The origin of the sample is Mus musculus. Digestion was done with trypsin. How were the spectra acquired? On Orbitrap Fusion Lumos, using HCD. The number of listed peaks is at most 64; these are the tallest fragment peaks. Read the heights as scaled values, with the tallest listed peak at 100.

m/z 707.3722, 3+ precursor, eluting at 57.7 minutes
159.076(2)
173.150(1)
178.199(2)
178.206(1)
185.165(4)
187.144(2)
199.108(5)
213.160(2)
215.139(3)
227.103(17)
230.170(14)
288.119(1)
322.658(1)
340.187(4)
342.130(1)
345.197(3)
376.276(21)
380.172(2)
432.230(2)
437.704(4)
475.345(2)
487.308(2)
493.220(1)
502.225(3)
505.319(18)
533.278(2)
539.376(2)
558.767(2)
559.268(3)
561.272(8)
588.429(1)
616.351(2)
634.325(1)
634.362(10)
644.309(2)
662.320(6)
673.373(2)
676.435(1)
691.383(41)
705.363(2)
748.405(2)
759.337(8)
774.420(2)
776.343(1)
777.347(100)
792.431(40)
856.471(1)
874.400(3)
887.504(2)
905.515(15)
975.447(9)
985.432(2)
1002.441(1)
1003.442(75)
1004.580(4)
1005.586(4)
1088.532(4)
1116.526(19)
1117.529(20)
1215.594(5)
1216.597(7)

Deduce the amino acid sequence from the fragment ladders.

The precursor m/z of 707.3722 at charge 3+ translates to a neutral mass of 2119.095 Da.

y ladder, starting at 19.018 for water plus a proton, read from the C-terminus:
y1 376.276: +357.258 = K(+229.16)
y2 505.319: +129.043 = E
y3 634.362: +129.043 = E
y4 691.383: +57.021 = G
y5 792.431: +101.048 = T
y6 905.515: +113.084 = L/I
y7 1004.580: +99.065 = V
The gap from the last y ion to the whole peptide (MH+) is 1115.52, which corresponds to a gap of unknown composition

The b series is read from the N-terminus and starts from a proton (1.007):
b1 345.197: +344.190 = D with the terminal +229.16
b2 432.230: +87.033 = S
b3 561.272: +129.042 = E
b4 662.320: +101.048 = T
b5 777.347: +115.027 = D
b6 874.400: +97.053 = P
b7 1003.442: +129.042 = E
b8 1116.526: +113.084 = L/I
b9 1215.594: +99.068 = V

Peptide match (tmt)-DSETDPELVITGEEK(tmt); calc. mass 2119.094 Da. The ladders do not distinguish L from I.

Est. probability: 0.99
Assignments: y1 at 376.276; y2 at 505.319; y3 at 634.362; y4 at 691.383; y5 at 792.431; y6 at 905.515; y7 at 1004.580; b1 at 345.197; b2 at 432.230; b3 at 561.272; b4 at 662.320; b5 at 777.347; b6 at 874.400; b7 at 1003.442; b8 at 1116.526; b9 at 1215.594; y2-H2O at 487.308; y3-H2O at 616.351; y4-H2O at 673.373; y5-H2O at 774.420; y6-H2O at 887.504; b4-H2O at 644.309; b5-H2O at 759.337; b7-H2O at 985.432; a3 at 533.278; a4 at 634.325; a7 at 975.447; a8 at 1088.532; int(TG) at 159.076; int(LV-CO) at 185.165; int(IT-CO) at 187.144; int(PE-CO) at 199.108; int(LV) at 213.160; int(IT) at 215.139; int(PE) at 227.103; int(TGE) at 288.119; int(PEL) at 340.187; int(DPE) at 342.130; intact tag at 230.170; y7 isotope at 1005.586; b8 isotope at 1117.529; b9 isotope at 1216.597